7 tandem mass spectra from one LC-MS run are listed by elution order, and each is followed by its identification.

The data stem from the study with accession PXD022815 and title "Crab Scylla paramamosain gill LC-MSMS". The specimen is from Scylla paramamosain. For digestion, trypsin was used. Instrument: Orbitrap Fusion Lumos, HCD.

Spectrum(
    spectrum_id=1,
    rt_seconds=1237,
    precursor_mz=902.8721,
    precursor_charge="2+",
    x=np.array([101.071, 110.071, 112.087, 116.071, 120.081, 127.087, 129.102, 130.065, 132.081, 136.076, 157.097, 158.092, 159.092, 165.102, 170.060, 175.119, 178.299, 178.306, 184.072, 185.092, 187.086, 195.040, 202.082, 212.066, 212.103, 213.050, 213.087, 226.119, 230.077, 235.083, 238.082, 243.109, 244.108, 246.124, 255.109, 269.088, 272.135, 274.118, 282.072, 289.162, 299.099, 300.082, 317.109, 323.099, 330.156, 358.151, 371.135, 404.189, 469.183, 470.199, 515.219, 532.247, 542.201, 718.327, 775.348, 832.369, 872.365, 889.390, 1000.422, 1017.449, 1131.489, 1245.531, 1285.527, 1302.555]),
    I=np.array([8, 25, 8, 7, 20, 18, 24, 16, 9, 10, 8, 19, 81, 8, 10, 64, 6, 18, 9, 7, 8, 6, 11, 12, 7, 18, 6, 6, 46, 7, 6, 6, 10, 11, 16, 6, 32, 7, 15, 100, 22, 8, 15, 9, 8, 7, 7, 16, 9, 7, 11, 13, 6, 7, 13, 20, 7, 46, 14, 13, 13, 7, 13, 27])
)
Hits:
- NDSWGNNQGGGWQDNR, probability 99%
Source protein: RRM domain-containing protein (O3P69_019644, A0AAW0SYA2)
Annotated peaks: Imm-Q 101.071, Imm-R-NH3 112.087, y1-NH3+ 158.092, Imm-W 159.092, y1+ 175.119, a2+ 202.082, b2-H2O+ 212.066, b2-NH3+ 213.050, b2+ 230.077, internal NQ 243.109, internal WG 244.108, internal SW-CO 246.124, y2-NH3+ 272.135, internal SW 274.118, y2+ 289.162, b3-H2O+ 299.099, b3-NH3+ 300.082, b3+ 317.109, internal WGN 358.151, y3+ 404.189, y4-NH3+ 515.219, y4+ 532.247, b5-H2O+ 542.201, y5+ 718.327, y6+ 775.348, y7+ 832.369, y8-NH3+ 872.365, y8+ 889.390, y9-NH3+ 1000.422, y9+ 1017.449, y10+ 1131.489, y11+ 1245.531, y12-NH3+ 1285.527, y12+ 1302.555

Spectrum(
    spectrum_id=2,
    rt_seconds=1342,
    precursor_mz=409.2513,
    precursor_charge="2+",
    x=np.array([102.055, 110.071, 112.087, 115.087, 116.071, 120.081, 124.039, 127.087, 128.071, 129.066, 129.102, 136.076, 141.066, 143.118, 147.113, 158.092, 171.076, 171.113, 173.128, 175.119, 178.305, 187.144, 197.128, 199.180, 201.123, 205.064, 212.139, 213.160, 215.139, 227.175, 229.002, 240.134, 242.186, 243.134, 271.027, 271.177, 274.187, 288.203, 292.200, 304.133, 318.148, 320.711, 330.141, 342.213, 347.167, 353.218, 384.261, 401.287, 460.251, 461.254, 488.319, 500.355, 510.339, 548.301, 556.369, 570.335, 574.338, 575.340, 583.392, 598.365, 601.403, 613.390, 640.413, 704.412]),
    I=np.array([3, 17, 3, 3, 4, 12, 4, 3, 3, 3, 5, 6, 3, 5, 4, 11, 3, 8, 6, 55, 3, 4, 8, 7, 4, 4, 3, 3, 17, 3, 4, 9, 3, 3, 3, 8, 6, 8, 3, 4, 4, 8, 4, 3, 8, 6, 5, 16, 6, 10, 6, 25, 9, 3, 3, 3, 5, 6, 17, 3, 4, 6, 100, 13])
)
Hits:
- IGM(+15.99)VLIR, probability 99%
Annotated peaks: Imm-R-NH3 112.087, a2+ 143.118, y1-NH3+ 158.092, b2+ 171.113, y1+ 175.119, y2-NH3+ 271.177, y2+ 288.203, internal GM(+15.99)V 304.133, b3+ 318.148, b4-CH4SO+ 353.218, y3-NH3+ 384.261, y3+ 401.287, y4+ 500.355, y5-CH4SO+ 583.392, y6-CH4SO+ 640.413, y6+ 704.412

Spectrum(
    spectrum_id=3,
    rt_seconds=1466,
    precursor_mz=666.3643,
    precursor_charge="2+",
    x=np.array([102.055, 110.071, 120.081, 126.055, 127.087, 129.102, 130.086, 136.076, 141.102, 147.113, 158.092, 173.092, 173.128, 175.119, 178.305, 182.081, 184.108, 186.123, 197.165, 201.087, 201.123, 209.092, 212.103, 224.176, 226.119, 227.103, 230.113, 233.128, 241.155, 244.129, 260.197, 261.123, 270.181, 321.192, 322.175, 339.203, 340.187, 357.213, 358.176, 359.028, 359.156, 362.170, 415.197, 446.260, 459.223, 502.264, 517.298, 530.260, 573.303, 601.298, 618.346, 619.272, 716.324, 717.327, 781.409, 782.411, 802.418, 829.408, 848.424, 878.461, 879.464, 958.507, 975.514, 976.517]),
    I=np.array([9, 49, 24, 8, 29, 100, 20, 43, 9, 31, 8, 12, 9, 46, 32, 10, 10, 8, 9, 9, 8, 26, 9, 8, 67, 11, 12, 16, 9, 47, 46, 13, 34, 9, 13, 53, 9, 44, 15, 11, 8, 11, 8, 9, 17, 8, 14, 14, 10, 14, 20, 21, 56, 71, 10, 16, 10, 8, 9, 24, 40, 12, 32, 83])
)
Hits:
- DKLPPYTAADLK, probability 99%
Source protein: Tyrosinase copper-binding domain-containing protein (O3P69_004988, A0AAW0UDF1)
Annotated peaks: y1-H2O+ 129.102, y1-NH3+ 130.086, Imm-Y 136.076, y1+ 147.113, b2-H2O+ 226.119, b2-NH3+ 227.103, b2+ 244.129, y2+ 260.197, b3-H2O+ 339.203, b3-NH3+ 340.187, b3+ 357.213, internal PPY 358.176, internal TAAD 359.156, internal PYT 362.170, y4+ 446.260, internal PPYT 459.223, y5+ 517.298, internal PPYTA 530.260, internal PPYTAA 601.298, y6+ 618.346, internal PYTAAD 619.272, y7+ 781.409, y8+ 878.461, y9+ 975.514

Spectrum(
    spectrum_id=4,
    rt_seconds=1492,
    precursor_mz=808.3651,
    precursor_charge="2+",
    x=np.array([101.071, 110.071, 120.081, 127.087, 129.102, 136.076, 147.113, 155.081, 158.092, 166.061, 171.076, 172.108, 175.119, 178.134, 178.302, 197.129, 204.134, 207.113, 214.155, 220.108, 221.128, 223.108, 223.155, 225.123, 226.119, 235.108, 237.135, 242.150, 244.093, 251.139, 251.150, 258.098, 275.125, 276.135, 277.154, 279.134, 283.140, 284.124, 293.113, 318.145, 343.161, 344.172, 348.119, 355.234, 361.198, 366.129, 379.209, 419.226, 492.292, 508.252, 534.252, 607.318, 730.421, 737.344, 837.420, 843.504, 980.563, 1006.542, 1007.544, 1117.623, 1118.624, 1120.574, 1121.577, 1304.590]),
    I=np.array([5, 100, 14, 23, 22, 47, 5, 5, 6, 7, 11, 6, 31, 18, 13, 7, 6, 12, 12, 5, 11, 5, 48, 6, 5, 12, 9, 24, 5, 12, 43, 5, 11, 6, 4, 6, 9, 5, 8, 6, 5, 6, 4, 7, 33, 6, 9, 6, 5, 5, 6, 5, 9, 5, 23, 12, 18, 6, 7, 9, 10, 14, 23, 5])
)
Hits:
- YSDFQVNEVDSQGK, probability 90%
Source protein: TRUD domain-containing protein (O3P69_010354, A0AAW0TSV8)
Annotated peaks: Imm-Q 101.071, Imm-F 120.081, y1-H2O+ 129.102, Imm-Y 136.076, y1+ 147.113, y2+ 204.134, a2+ 223.108, b3-H2O+ 348.119, b3+ 366.129, y4+ 419.226, y5+ 534.252

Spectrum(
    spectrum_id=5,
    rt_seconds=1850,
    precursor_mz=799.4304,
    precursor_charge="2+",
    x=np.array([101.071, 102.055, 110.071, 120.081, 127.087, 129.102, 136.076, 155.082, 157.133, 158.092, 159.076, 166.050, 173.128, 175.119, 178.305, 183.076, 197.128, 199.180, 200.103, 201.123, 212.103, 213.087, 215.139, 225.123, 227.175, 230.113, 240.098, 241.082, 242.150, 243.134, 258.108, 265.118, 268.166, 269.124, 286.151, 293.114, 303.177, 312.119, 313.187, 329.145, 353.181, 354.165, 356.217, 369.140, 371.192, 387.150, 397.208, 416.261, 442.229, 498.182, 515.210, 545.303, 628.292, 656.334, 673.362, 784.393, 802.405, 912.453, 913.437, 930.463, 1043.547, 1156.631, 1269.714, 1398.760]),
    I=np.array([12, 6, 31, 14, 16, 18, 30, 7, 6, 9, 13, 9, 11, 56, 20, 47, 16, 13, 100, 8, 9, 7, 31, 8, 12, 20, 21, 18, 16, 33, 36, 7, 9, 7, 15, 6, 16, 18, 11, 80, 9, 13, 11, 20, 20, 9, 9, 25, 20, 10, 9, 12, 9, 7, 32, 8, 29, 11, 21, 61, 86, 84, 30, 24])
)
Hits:
- AQEILIQEQEIQR, probability 99%
Annotated peaks: Imm-Q 101.071, Imm-E 102.055, y1-NH3+ 158.092, y1+ 175.119, b2-NH3+ 183.076, internal IL-CO 199.180, b2+ 200.103, internal EI-CO 215.139, internal EI-H2O 225.123, internal IL 227.175, internal QE-CO 230.113, internal QE-H2O 240.098, internal IQ 242.150, internal EI 243.134, internal QE 258.108, y2-NH3+ 286.151, y2+ 303.177, b3-NH3+ 312.119, b3+ 329.145, internal QEI-H2O 353.181, internal EIL 356.217, internal EQE-H2O 369.140, internal QEI 371.192, internal EQE 387.150, y3+ 416.261, b4+ 442.229, internal QEQE 515.210, y4+ 545.303, y5-NH3+ 656.334, y5+ 673.362, y6-H2O+ 784.393, y6+ 802.405, y7-H2O+ 912.453, y7-NH3+ 913.437, y7+ 930.463, y8+ 1043.547, y9+ 1156.631, y10+ 1269.714, y11+ 1398.760

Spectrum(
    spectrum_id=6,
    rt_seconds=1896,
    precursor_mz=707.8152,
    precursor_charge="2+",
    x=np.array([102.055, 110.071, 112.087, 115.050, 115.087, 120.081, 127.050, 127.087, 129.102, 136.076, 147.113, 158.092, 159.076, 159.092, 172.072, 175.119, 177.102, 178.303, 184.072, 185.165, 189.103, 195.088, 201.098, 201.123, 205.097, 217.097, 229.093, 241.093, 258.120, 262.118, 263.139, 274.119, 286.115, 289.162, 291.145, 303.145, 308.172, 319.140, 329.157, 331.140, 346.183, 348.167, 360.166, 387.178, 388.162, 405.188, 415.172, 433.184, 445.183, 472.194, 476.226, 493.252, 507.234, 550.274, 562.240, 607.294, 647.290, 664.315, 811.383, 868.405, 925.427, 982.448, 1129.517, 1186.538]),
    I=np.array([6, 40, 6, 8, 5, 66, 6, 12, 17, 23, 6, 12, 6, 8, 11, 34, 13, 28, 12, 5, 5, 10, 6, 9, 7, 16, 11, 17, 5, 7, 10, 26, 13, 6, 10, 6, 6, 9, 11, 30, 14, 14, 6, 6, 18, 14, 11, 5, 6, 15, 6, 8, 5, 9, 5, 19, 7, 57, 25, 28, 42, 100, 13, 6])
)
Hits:
- GGGGGFGGGFGGGFGGGR, probability 99%
Source protein: Uncharacterized protein (O3P69_006056, A0AAW0U7Y3)
Annotated peaks: Imm-R-NH3 112.087, b2+ 115.050, Imm-F 120.081, y1-NH3+ 158.092, b3+ 172.072, y1+ 175.119, internal GF-CO 177.102, a4+ 201.098, internal GF 205.097, b4+ 229.093, a5+ 258.120, internal GGF 262.118, b5+ 286.115, y3+ 289.162, internal GGGF 319.140, y4-NH3+ 329.157, y4+ 346.183, a6+ 405.188, b6-H2O+ 415.172, b6+ 433.184, b7-H2O+ 472.194, y5-NH3+ 476.226, y5+ 493.252, y6+ 550.274, y7+ 607.294, y8-NH3+ 647.290, y8+ 664.315, y9+ 811.383, y10+ 868.405, y11+ 925.427, y12+ 982.448, y13+ 1129.517, y14+ 1186.538

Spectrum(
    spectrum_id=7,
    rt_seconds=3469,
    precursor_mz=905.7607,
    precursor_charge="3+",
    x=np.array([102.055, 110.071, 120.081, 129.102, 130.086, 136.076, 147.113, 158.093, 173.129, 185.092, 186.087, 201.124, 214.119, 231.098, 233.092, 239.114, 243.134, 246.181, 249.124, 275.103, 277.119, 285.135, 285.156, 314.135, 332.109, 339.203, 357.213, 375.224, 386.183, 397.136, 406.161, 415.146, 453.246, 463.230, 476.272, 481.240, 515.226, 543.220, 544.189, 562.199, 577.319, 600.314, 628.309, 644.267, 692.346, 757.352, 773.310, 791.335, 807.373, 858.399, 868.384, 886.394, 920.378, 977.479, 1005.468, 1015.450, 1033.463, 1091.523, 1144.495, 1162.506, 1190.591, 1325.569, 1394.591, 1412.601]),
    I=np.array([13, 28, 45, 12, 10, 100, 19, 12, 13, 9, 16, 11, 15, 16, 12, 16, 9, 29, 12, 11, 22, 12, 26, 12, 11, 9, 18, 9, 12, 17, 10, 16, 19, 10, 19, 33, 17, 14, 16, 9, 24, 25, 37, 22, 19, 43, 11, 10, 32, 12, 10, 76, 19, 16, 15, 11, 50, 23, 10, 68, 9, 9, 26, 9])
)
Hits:
- LETHFEEFEYSLVNAVDDTTEVK, probability 99%
Source protein: Hemocyanin subunit 2 (A0A0U1ZZD3)
Annotated peaks: Imm-E 102.055, Imm-H 110.071, Imm-F 120.081, y1-H2O+ 129.102, y1-NH3+ 130.086, Imm-Y 136.076, y1+ 147.113, internal NA-CO 158.093, internal SL-CO 173.129, internal NA 186.087, internal SL 201.124, internal VN 214.119, internal ET 231.098, internal TH 239.114, b2+ 243.134, y2+ 246.181, internal FE-CO 249.124, internal FE 277.119, internal HF 285.135, internal VNA 285.156, internal DDT 332.109, y3-H2O+ 357.213, y3+ 375.224, internal THF 386.183, internal FEE 406.161, a4+ 453.246, b4-H2O+ 463.230, y4+ 476.272, b4+ 481.240, internal ETHF 515.226, internal HFEE 543.220, y5+ 577.319, a5+ 600.314, b5+ 628.309, y6+ 692.346, b6+ 757.352, y7+ 807.373, a7+ 858.399, b7-H2O+ 868.384, b7+ 886.394, y9+ 977.479, a8+ 1005.468, b8-H2O+ 1015.450, b8+ 1033.463, y10+ 1091.523, b9-H2O+ 1144.495, b9+ 1162.506, y11+ 1190.591, b10+ 1325.569, b11-H2O+ 1394.591, b11+ 1412.601